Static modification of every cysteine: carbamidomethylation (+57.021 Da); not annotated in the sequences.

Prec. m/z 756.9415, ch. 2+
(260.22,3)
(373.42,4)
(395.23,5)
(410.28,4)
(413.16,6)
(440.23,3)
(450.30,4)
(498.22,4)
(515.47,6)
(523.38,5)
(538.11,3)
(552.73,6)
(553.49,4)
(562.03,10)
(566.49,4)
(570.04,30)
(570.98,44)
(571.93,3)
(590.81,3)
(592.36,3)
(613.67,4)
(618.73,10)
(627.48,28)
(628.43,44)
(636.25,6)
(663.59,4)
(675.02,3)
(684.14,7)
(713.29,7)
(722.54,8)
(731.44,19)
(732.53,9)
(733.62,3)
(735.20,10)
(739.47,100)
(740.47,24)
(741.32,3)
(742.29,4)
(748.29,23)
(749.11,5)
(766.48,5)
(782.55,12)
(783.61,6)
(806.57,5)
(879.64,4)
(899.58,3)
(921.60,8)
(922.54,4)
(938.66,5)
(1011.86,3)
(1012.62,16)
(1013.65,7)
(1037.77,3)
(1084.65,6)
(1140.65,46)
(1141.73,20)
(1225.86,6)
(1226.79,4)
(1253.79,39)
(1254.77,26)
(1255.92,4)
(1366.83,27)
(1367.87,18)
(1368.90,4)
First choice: STADTVRPALQIIK
Reliability: firm, 99%
Modified residues: none
Molecular formula: C66H117N19O21
Calculated monoisotopic mass: 1511.8671 Da
Precursor error: +0.9 ppm
Share of listed intensity explained: 52%
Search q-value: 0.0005
Organism: Bacillus subtilis
Precursor neutral mass: 1511.868 Da
Ion assignments:
| m/z | ion |
|---|---|
| 1140.65 | b11 |
| 570.98 | b11(2+) |
| 1253.79 | y11 |
| 570.04 | y10(2+) |
| 627.48 | y11(2+) or b12(2+) |
| 1366.83 | b13 |
| 1254.77 | y11 isotope |
| 748.29 | precursor-18(2+) |
| 1141.73 | b11 isotope |
| 731.44 | b7 |
| 1367.87 | b13 isotope |
| 1012.62 | b10 |
| 782.55 | y7 |
| 732.53 | b7 isotope |
| 921.60 | y8-17 |
| 1013.65 | b10 isotope |
| 783.61 | y7 isotope |
| 938.66 | y8 |
| 373.42 | y3 |
| 922.54 | y8-17 isotope |
| 1037.77 | y9 |
| 899.58 | b9 |

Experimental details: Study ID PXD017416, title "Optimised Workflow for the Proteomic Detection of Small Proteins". Biological source: Bacillus subtilis subsp. subtilis str. 168. Conditions of this sample: strain: 168 trp+; material: cells; extract: trypsin digest; method: LTQ Orbitrap Elite, CID. Digestion protease: trypsin. Fragmentation type: CID. Fragment tolerance: 0.5 m/z.